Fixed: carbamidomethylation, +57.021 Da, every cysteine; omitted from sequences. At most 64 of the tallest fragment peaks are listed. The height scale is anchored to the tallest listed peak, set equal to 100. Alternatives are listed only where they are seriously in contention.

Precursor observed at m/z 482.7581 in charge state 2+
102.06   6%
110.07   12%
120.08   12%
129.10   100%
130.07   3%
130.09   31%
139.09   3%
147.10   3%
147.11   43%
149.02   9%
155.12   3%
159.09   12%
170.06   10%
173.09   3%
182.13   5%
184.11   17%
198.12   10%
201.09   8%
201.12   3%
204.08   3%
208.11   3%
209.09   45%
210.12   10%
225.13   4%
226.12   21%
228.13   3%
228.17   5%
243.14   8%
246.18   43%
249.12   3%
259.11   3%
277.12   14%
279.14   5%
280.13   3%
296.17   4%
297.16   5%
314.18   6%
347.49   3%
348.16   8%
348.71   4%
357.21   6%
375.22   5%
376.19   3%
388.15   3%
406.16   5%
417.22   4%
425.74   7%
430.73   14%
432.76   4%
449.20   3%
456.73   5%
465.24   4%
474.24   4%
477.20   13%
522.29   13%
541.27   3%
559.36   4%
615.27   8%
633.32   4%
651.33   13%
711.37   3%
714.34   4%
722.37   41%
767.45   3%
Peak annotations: 147.11 [y1 +K]; 246.18 [y2 +V]; 375.22 [y3 +E]; 522.29 [y4 +F]; 651.33 [y5 +E]; 722.37 [y6 +A]; 425.74 [y7^2 +K]; 243.14 [b2 +NK]; 314.18 [b3 +A]; 129.10 [y1-H2O]; 130.09 [y1-NH3]; 228.17 [y2-H2O]; 357.21 [y3-H2O]; 417.22 [y7-NH3^2]; 225.13 [b2-H2O]; 226.12 [b2-NH3]; 296.17 [b3-H2O]; 297.16 [b3-NH3]; 474.24 [prec-NH3^2]; 173.09 [internal-AE-CO]; 201.09 [internal-AE]; 249.12 [internal-EF-CO]; 259.11 [internal-EF-H2O]; 277.12 [internal-EF]; 348.16 [internal-AEF]; 376.19 [internal-FEV]; 388.15 [internal-EFE-H2O]; 406.16 [internal-EFE]; 477.20 [internal-AEFE]; 102.06 [immonium E]; 120.08 [immonium F]
Candidate: NKAEFEVK (0.99)
PTMs: none | Molecular formula: C43H69N11O14 | Protein: Complement C5 isoform X1 (c5, A0A1S3PRG9) | Position in protein: 213-220 | Species: Salmo salar | Observed mass: 963.502 Da | Order taken from the database: none

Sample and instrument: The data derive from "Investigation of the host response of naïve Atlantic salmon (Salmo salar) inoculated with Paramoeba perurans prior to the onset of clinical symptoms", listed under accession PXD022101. Species of origin: Salmo salar. The sample: material: blood serum. Peptides were produced with trypsin as the protease. Recorded with HCD fragmentation (instrument: Q Exactive).